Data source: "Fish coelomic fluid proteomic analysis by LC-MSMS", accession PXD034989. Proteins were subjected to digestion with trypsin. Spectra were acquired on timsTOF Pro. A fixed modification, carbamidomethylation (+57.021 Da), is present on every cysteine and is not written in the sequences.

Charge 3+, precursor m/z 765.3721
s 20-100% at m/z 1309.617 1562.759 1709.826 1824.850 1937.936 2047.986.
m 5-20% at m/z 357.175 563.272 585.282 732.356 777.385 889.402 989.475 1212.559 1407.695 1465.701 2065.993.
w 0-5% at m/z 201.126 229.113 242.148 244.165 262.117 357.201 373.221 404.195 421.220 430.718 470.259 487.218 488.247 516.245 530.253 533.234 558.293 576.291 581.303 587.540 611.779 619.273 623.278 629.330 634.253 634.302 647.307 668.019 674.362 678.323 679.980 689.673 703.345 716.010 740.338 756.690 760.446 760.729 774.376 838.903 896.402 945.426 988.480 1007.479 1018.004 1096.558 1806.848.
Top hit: DIQLDFPGVPSHVDAAVECPK
How sure: confident
Modified residues: only the fixed ones
Formula: C101H156N26O33S
Bond coverage: 16 of 20
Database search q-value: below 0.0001
Interpreted peaks: 201.126 (a2); 242.148 (IQ internal); 244.165 (y2); 357.175 (b3); 404.195 (y3); 421.220 (VPSH internal); 470.259 (b4); 533.234 (y4); 563.272 (y10++); 585.282 (b5); 703.345 (y6); 732.356 (b6); 774.376 (y7); 889.402 (y8); 988.480 (y9); 1212.559 (y11); 1309.617 (y12); 1465.701 (y14); 1562.759 (y15); 1709.826 (y16); 1806.848 (y17-H2O); 1824.850 (y17); 1937.936 (y18); 2047.986 (y19-H2O); 2065.993 (y19)